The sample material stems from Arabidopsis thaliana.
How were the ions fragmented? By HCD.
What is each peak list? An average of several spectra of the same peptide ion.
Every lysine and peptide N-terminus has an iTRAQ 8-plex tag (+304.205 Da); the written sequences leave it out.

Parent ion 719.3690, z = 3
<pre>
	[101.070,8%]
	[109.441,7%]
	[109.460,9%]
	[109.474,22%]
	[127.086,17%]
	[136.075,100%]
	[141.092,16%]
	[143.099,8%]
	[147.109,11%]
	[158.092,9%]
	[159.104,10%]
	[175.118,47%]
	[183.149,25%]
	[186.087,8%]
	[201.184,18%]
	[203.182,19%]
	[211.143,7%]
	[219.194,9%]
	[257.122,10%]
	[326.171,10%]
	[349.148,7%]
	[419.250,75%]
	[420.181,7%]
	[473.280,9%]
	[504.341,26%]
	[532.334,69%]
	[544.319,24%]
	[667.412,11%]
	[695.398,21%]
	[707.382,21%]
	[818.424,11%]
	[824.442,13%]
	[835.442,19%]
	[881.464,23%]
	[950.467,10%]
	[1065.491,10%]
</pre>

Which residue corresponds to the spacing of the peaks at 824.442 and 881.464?
The distance between the peaks is 57.022, which fits the residue mass of glycine (G), 57.021.

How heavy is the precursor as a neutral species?
2155.085 Da, the result of (m/z minus 1.00728) times 3.

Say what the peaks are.
immonium Q = 101.070, immonium Y = 136.075, y1-NH3 = 158.092, y1 = 175.118, internal PL-CO = 183.149, internal AN = 186.087, internal PL = 211.143, internal ANA = 257.122, internal PLD = 326.171, internal YAN = 349.148, b1 = 419.250, internal YANA = 420.181, y4 = 473.280, a2 = 504.341, b2 = 532.334, y5 = 544.319, a3 = 667.412, b3 = 695.398, y6 = 707.382, b4 = 824.442, y7 = 835.442, b5 = 881.464, y8 = 950.467, y9 = 1065.491

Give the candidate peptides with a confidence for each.
NLYEGPLDDQYANAIR
ID confidence: secure